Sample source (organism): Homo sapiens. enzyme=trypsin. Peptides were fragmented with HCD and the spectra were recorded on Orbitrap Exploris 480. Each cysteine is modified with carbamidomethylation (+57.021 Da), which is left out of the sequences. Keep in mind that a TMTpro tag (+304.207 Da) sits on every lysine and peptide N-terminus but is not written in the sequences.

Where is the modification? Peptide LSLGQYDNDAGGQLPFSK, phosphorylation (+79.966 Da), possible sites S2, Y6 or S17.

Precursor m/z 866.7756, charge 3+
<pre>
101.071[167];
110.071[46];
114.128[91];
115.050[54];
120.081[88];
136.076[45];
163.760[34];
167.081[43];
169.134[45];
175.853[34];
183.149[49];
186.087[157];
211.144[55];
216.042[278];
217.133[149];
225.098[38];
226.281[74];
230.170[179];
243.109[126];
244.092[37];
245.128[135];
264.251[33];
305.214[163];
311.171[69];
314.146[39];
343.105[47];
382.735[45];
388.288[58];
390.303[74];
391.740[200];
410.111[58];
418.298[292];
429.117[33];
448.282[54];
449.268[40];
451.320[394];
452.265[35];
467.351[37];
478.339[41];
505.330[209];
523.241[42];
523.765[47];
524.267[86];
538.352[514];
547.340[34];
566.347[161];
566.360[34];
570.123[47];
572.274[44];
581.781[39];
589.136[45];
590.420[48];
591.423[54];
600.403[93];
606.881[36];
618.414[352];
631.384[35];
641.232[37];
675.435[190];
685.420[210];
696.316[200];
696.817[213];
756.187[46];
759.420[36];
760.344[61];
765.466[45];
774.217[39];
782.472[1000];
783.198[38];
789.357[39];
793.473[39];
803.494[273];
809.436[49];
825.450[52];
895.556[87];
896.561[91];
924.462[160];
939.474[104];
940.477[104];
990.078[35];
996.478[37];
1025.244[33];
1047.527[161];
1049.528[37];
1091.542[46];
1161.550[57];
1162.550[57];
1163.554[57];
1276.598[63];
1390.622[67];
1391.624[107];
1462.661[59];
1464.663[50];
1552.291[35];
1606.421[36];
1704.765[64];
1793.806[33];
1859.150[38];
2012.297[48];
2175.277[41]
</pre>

Judged by b2+ at 505.330, b3+ at 618.414 and b5+ at 803.494, the fit is to Y6 and not to S2. The ions y2+ at 538.352, y3+ at 685.420 and y4+ at 782.472 fit Y6 and not S17. The modification lies on Y6, hence LSLGQY(ph)DNDAGGQLPFSK.

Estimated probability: 0.99
Fragment assignments:
101.07	imm. Q
115.05	GG internal
120.08	imm. F
136.08	imm. Y
183.15	LP-CO internal
186.09	GQ internal
211.14	LP internal
216.04	imm. Y(ph)
217.13	PF-CO internal
243.11	GGQ internal
244.09	DAG internal
245.13	PF internal
305.21	whole tag
314.15	AGGQ internal
382.74	y4-H2O++
390.30	a1+
391.74	y4++
418.30	b1+
429.12	GQY(ph) internal
448.28	y5++
451.32	y1+
505.33	b2+
538.35	y2+
590.42	a3+
600.40	b3-H2O+
618.41	b3+
675.44	b4+
685.42	y3+
782.47	y4+
803.49	b5+
895.56	y5+
896.56	y5+ isotope
1161.55	b7+
1162.55	b7+ isotope
1163.55	b7+ 2nd isotope
1390.62	b9+
1391.62	b9+ isotope